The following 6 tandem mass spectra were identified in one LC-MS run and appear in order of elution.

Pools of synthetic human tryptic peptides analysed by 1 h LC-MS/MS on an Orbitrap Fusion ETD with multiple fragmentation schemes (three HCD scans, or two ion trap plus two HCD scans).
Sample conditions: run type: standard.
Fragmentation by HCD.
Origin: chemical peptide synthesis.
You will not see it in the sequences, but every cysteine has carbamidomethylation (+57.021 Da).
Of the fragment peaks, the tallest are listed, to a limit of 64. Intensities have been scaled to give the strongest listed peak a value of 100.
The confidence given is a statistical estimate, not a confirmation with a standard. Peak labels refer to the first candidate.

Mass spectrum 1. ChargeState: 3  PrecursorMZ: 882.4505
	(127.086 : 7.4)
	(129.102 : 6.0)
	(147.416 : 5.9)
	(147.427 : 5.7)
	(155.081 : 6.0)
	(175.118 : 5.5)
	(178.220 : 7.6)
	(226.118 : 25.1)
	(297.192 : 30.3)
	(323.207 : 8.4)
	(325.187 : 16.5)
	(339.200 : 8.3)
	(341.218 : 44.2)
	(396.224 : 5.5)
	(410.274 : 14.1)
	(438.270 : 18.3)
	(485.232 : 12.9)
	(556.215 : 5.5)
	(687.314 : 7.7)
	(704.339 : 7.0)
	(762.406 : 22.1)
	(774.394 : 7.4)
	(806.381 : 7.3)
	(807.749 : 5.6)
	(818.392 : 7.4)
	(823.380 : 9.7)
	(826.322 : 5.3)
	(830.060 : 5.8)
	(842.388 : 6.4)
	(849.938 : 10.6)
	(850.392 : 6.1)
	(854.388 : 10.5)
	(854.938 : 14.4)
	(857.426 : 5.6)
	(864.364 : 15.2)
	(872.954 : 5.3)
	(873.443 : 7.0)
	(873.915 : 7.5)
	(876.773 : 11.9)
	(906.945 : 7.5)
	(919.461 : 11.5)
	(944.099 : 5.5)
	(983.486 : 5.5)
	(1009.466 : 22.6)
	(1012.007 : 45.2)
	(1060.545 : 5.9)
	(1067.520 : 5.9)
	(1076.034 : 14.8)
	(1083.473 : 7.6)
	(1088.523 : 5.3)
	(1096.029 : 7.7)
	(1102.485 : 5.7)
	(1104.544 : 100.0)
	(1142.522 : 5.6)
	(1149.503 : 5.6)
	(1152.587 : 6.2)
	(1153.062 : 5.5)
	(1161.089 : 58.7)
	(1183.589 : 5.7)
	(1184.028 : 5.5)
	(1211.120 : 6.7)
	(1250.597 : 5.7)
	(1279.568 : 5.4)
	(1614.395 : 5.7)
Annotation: 127.09 = a2, 129.10 = y1-H2O, 155.08 = b2, 226.12 = b3, 297.19 = a4, 323.21 = y3-H2O, 325.19 = b4, 339.20 = internal-LQP, 341.22 = y3, 410.27 = a5, 438.27 = b5, 762.41 = y14++, 854.94 = y16++, 876.77 = p-NH3+++, 919.46 = y17++, 983.49 = y18++, 1012.01 = y19++, 1067.52 = y20-NH3++, 1076.03 = y20++, 1096.03 = y21-NH3++, 1104.54 = y21++, 1152.59 = y22-NH3++, 1153.06 = b23++, 1161.09 = y22++
Sequence: GPAVLGQGQEGQPEARACSGLLQPPK - good
Precursor neutral mass: 2644.330 Da | Order taken from the database: G1-P2, G11-Q12, P13-Q23, P24-K26

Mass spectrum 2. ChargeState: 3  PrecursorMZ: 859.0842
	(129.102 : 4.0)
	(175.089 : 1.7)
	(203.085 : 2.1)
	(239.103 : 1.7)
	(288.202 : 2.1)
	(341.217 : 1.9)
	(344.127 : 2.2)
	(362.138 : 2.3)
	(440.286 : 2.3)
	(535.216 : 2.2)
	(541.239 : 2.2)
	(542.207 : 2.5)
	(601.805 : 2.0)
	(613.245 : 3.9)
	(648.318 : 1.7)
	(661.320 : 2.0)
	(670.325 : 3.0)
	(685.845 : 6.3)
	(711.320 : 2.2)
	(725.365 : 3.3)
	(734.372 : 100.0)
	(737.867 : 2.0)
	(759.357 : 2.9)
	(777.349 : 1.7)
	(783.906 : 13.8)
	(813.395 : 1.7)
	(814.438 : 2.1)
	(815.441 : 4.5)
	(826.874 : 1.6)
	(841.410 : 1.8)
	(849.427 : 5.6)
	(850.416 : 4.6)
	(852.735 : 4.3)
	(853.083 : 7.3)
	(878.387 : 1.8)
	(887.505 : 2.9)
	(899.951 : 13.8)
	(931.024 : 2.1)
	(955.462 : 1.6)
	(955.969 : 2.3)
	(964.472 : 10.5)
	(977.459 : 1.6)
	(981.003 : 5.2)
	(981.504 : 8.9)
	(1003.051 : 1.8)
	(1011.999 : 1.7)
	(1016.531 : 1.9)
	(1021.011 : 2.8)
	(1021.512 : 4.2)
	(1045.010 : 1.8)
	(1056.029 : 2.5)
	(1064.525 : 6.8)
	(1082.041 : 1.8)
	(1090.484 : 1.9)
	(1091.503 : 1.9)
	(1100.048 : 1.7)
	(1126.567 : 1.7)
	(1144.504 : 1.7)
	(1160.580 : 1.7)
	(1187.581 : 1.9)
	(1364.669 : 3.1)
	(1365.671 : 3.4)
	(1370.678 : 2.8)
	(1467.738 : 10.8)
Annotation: 129.10 = y1-H2O, 175.09 = a2, 203.09 = b2, 344.13 = internal-ETM-H2O, 362.14 = internal-ETM, 535.22 = b6, 601.81 = y12++, 685.85 = y14++, 725.37 = y15-H2O++, 734.37 = y15++, 777.35 = b8, 783.91 = y16++, 849.43 = y17++, 853.08 = p-H2O+++, 878.39 = b9, 899.95 = y18++, 955.46 = y19-H2O++, 955.97 = y19-H2O++ iso1, 964.47 = y19++, 1012.00 = y20-H2O++, 1021.01 = y20++, 1021.51 = y20++ iso1, 1064.53 = y21++, 1090.48 = b11-H2O, 1100.05 = y22++, 1370.68 = y14, 1467.74 = y15
Sequence: MASSASLETMVPPACPRAGASPATSK - good
Precursor neutral mass: 2574.231 Da | Order taken from the database: M1-A2, P13-A14, C15-K26

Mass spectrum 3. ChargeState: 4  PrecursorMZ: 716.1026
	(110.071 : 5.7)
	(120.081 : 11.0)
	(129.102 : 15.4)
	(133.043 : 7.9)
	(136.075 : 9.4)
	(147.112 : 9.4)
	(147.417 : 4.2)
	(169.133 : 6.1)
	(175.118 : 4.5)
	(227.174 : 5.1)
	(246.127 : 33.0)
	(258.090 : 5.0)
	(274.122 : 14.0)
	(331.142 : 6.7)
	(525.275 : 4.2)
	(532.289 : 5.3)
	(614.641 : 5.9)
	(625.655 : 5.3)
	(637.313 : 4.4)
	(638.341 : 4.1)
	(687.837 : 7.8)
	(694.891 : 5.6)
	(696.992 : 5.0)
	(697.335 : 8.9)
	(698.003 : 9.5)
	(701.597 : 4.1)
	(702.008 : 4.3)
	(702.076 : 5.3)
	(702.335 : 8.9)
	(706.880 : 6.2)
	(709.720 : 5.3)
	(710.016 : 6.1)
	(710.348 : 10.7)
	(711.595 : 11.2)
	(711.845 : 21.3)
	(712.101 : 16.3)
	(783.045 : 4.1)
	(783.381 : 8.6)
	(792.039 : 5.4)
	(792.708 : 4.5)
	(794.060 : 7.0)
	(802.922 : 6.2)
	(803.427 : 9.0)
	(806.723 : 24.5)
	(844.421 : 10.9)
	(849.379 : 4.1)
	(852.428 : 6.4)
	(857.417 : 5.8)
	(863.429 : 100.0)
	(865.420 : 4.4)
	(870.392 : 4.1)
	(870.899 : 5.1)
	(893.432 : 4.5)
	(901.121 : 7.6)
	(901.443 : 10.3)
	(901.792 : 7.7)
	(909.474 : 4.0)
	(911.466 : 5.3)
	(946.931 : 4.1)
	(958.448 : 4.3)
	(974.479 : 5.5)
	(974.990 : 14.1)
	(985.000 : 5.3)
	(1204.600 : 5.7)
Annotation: 110.07 = imm. H, 120.08 = imm. F, 129.10 = y1-H2O, 133.04 = a1, 147.11 = y1, 246.13 = a2, 274.12 = b2, 331.14 = b3, 697.34 = y19+++, 711.60 = p-H2O++++, 711.85 = p-NH3++++, 712.10 = p-NH3++++ iso1, 783.05 = y21+++, 783.38 = y21+++ iso1, 803.43 = y7, 806.72 = y22+++, 844.42 = y23+++, 863.43 = y24+++, 901.12 = y25+++
Sequence: CLGIATRVVSNFNSAHDTDQNLSVDK - good
Precursor neutral mass: 2860.381 Da | Order taken from the database: T6-R7, V8-D19, Q20-D25

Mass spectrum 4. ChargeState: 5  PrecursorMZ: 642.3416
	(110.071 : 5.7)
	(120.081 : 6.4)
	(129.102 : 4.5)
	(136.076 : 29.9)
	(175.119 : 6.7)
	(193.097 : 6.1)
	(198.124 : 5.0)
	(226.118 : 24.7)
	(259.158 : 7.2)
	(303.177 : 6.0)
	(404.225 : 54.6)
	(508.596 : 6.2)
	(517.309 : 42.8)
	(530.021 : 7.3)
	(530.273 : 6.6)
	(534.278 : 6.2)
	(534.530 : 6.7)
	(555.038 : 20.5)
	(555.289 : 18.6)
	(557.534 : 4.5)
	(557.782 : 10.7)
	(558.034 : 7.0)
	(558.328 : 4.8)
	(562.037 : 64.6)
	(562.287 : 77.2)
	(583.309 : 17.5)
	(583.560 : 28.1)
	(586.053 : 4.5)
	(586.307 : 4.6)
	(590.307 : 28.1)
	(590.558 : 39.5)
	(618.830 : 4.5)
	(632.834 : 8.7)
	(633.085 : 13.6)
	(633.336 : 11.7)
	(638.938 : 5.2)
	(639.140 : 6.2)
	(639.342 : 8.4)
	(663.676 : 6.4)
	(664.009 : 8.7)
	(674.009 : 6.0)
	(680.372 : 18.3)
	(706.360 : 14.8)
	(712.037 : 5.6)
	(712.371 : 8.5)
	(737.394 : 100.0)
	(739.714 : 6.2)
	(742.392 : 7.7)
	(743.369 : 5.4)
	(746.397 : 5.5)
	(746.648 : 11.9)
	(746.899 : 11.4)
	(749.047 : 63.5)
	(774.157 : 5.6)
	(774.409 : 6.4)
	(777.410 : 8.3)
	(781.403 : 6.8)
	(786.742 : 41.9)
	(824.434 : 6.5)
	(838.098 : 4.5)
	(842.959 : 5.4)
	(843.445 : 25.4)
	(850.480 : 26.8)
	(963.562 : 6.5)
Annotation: 110.07 = imm. H, 136.08 = imm. Y, 175.12 = y1, 198.12 = a2, 226.12 = b2, 259.16 = y4++, 303.18 = y2, 404.23 = y3, 508.60 = b12+++, 517.31 = y4, 638.94 = p-NH3^5, 639.14 = p-NH3^5 iso1, 639.34 = p-NH3^5 iso2, 663.68 = b16+++, 664.01 = b16+++ iso1, 680.37 = y5, 706.36 = b17+++, 737.39 = y6, 749.05 = b18+++, 786.74 = b19+++, 824.43 = b20+++, 842.96 = y14++, 843.45 = b21+++, 850.48 = y7, 963.56 = y8
Sequence: PQWEALQTRYIHSLQHQQLLGYITQR - good
Precursor neutral mass: 3206.672 Da | Order taken from the database: P1-Q2, W3-H12, S13-H16

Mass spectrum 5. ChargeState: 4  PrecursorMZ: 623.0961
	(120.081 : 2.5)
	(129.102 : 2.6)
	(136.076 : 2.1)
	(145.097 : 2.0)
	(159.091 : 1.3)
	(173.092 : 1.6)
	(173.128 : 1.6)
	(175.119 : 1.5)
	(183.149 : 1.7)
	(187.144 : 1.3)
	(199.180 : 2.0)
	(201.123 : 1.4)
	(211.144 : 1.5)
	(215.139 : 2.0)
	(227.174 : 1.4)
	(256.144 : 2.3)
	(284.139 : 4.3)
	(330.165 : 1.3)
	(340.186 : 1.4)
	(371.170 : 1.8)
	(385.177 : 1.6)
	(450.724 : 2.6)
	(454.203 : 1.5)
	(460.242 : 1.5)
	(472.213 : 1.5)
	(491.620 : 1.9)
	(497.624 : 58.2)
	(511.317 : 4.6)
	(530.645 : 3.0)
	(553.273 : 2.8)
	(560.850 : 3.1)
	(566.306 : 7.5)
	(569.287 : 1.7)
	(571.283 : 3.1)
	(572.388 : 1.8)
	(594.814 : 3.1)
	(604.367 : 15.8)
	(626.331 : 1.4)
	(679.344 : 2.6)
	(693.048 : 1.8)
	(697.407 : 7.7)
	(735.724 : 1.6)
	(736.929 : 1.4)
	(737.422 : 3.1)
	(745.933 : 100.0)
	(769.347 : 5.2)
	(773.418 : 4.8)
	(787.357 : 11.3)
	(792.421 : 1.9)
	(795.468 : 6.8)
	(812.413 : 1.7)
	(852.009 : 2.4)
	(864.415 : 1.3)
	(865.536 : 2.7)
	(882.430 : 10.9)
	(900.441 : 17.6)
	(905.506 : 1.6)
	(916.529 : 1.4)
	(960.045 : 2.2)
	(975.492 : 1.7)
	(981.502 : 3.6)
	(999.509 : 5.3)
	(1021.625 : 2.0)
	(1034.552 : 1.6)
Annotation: 159.09 = imm. W, 175.12 = y1, 256.14 = internal-PW-CO, 284.14 = internal-PW, 330.17 = internal-SEL, 371.17 = internal-PWS, 454.20 = b7-H2O, 472.21 = b7, 497.62 = y14+++, 511.32 = y10++, 530.65 = y15+++, 553.27 = b8-H2O, 560.85 = y11++, 571.28 = b8, 572.39 = y5, 604.37 = y12++, 626.33 = internal-PWSVGV, 697.41 = y13++, 736.93 = y14-H2O++, 737.42 = y14-NH3++, 745.93 = y14++, 769.35 = b10-H2O, 787.36 = b10, 795.47 = y15++, 852.01 = y16++, 865.54 = y8, 882.43 = b11-H2O, 900.44 = b11, 916.53 = y17++, 960.05 = y18++, 981.50 = b12-H2O, 999.51 = b12, 1021.63 = y10
Sequence: AGGTGGAVSELVPWSVGVGHVVAKVR - firm
Precursor neutral mass: 2488.355 Da | Order taken from the database: A1-A7, G17-V18, G19-V21, V22-V25

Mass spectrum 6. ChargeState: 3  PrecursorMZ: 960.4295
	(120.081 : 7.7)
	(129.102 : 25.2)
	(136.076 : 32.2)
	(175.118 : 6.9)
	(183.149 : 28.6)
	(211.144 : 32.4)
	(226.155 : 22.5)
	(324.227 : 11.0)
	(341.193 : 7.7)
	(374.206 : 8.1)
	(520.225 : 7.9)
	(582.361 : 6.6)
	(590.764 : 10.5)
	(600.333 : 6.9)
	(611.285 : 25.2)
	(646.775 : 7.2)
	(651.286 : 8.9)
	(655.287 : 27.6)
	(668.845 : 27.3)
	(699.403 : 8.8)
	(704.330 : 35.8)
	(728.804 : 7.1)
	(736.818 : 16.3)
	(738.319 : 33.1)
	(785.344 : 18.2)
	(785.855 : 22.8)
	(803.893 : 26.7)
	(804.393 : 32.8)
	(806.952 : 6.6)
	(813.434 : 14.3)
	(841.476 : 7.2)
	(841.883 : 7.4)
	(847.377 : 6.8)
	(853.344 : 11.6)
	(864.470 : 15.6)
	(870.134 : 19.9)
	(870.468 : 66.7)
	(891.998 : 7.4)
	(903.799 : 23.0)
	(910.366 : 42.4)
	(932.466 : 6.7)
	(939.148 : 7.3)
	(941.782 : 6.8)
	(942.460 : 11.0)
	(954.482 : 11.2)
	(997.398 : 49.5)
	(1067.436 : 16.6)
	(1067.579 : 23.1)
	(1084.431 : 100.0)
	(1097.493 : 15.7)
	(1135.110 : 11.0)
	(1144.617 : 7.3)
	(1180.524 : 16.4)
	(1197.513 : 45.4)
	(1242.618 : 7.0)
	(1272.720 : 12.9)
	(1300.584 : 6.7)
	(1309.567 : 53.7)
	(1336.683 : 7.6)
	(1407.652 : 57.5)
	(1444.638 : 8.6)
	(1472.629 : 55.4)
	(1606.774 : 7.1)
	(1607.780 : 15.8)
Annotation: 120.08 = imm. F, 136.08 = imm. Y, 175.12 = y1, 183.15 = internal-PI-CO, 211.14 = internal-PI, 324.23 = internal-PIL, 374.21 = internal-YPI, 590.76 = b10++, 646.78 = b11-NH3++, 651.29 = y6, 655.29 = b11++, 704.33 = y14++, 736.82 = b12++, 738.32 = y7, 785.34 = b13++, 785.86 = y15++, 841.88 = b14++, 853.34 = y8, 910.37 = y9, 997.40 = y10, 1067.44 = b9, 1084.43 = y11, 1180.52 = b10, 1197.51 = y12, 1309.57 = b11, 1407.65 = y14, 1444.64 = a12, 1472.63 = b12
Sequence: MDNARMNSFLEYPILSSGDSGTCSAR - firm
Precursor neutral mass: 2878.267 Da | Order taken from the database: M1-F9, G21-A25